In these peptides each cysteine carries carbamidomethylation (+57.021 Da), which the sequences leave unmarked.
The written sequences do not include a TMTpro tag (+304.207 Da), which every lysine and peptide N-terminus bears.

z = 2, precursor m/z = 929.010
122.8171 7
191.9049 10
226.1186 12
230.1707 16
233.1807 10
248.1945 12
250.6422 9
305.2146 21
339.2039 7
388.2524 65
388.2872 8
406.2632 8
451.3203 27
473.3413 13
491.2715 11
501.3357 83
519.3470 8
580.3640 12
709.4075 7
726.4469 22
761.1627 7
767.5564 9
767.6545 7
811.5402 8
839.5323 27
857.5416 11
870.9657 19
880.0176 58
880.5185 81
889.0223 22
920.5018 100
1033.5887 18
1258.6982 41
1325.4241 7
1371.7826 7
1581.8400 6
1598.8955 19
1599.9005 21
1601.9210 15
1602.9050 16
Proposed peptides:
  T[Phospho]LPQLPNEEK [99%]
Protein match: Centrosomal protein of 170 kDa (Cep170, Q6A065) | Species: Mus musculus | Observed mass: 1856.005 Da
Fragment annotation:
m/z 451.3203: y1
m/z 580.3640: y2
m/z 709.4075: y3
m/z 920.5018: y5
m/z 1033.5887: y6
m/z 1258.6982: y8
m/z 1371.7826: y9
m/z 501.3357: b2-H3PO4
m/z 726.4469: b4-H3PO4
m/z 839.5323: b5-H3PO4
m/z 880.0176: precursor-H3PO4^2
m/z 226.1186: internal PQ
m/z 339.2039: internal LPQ
m/z 305.2146: cleaved tag
m/z 880.5185: precursor-H3PO4^2+i

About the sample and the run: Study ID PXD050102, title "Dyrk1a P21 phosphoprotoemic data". The origin of the sample is Mus musculus. Conditions of this sample: material: whole brain; time: postnatal day 21; extract: phosphopeptide immunoaffinity enrichment. Digest: trypsin. Data were collected with HCD fragmentation on Orbitrap Fusion.